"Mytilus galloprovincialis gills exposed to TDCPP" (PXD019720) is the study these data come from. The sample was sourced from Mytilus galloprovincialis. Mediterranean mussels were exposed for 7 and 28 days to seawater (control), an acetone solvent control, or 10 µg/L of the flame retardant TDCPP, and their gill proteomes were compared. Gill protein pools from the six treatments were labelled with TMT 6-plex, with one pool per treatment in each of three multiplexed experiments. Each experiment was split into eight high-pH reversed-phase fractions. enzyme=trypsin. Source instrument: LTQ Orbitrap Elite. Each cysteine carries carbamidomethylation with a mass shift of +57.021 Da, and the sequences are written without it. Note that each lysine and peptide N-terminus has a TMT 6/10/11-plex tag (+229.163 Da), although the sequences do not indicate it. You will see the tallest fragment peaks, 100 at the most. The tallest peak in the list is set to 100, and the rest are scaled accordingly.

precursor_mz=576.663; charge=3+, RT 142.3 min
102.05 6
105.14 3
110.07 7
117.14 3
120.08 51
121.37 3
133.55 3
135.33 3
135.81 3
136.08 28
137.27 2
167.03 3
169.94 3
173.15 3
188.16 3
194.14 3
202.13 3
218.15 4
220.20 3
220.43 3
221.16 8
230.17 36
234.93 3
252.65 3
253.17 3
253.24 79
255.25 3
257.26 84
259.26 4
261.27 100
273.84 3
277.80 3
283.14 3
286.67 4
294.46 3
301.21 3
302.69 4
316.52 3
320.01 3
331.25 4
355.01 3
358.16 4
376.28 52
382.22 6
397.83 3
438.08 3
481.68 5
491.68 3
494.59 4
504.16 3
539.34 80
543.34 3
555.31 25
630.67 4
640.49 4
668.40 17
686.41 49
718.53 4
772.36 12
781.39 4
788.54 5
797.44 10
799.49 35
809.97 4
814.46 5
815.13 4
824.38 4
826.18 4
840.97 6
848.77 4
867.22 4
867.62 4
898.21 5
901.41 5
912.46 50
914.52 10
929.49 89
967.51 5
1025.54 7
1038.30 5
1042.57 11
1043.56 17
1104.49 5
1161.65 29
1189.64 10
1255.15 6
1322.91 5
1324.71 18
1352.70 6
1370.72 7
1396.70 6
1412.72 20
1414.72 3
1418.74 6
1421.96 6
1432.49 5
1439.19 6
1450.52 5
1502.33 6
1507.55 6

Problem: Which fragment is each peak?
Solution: y1 376.28 | y2 539.34 | y3 686.41 | y4 799.49 | y5 914.52 | y6 1043.56 | b1 301.21 | b3^2 286.67 | b5 814.46 | b6 929.49 | b7 1042.57 | b8 1189.64 | b9 1352.70 | b3-17 555.31 | b4-17 668.40 | b5-17 797.44 | b6-17 912.46 | b7-17 1025.54 | a8 1161.65 | a9 1324.71 | internal DIE 358.16 | imm(E) 102.05 | imm(F) 120.08 | imm(Y) 136.08 | tag ion 230.17

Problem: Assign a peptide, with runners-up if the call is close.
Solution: ARDIEDLFYK
Match confidence: very high
Lower-ranked matches: none in contention